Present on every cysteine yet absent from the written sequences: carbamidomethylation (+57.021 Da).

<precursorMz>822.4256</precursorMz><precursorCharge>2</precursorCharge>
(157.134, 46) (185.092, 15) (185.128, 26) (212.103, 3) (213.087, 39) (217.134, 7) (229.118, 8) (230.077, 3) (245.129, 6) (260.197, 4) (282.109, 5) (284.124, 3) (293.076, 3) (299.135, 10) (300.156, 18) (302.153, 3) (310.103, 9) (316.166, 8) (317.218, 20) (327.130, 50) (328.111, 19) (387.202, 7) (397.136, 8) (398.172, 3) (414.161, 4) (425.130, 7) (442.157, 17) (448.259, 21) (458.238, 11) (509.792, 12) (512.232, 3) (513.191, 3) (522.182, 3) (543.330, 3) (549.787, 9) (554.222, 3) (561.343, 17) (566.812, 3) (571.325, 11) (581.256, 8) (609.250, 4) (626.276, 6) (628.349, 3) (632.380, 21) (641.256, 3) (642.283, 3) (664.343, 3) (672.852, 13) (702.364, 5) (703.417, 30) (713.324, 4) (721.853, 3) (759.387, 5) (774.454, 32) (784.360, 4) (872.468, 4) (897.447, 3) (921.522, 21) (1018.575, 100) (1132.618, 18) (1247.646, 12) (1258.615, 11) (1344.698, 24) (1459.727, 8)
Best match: AIDPDNPFAAALMGLK, 99%
Molecular formula: C74H118N18O22S
Error: -1.4 ppm
Intensity explained: 81%
Bond coverage: 13 of 15
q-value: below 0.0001
From protein: Helicase, putative (SPO1417, Q5LTJ7)
Species: Ruegeria pomeroyi
Interpreted peaks:
* 157.134 = a2
* 185.092 = DP-CO internal
* 185.128 = b2
* 212.103 = NP internal
* 213.087 = DP internal
* 217.134 = PF-CO internal
* 229.118 = ID internal
* 230.077 = DN internal
* 245.129 = PF internal
* 260.197 = y2
* 300.156 = b3
* 302.153 = LMG internal
* 316.166 = PFA internal
* 317.218 = y3
* 327.130 = PDN internal
* 387.202 = PFAA internal
* 442.157 = DPDN internal
* 448.259 = y4
* 458.238 = PFAAA internal
* 509.792 = y10++
* 512.232 = b5
* 561.343 = y5
* 566.812 = y11++
* 571.325 = PFAAAL internal
* 609.250 = b6-NH3
* 626.276 = b6
* 632.380 = y6
* 664.343 = y13-NH3++
* 672.852 = y13++
* 703.417 = y7
* 721.853 = y14-NH3++
* 774.454 = y8
* 921.522 = y9
* 1018.575 = y10
* 1132.618 = y11
* 1247.646 = y12
* 1344.698 = y13
* 1459.727 = y14

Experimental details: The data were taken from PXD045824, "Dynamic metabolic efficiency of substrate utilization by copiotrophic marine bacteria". Species listed for the study: Alteromonas macleodii and Ruegeria pomeroyi DSS-3. Conditions of this sample: strain: DSS-3; material: cells; medium: acetate. enzyme=trypsin. Spectra from Orbitrap Fusion.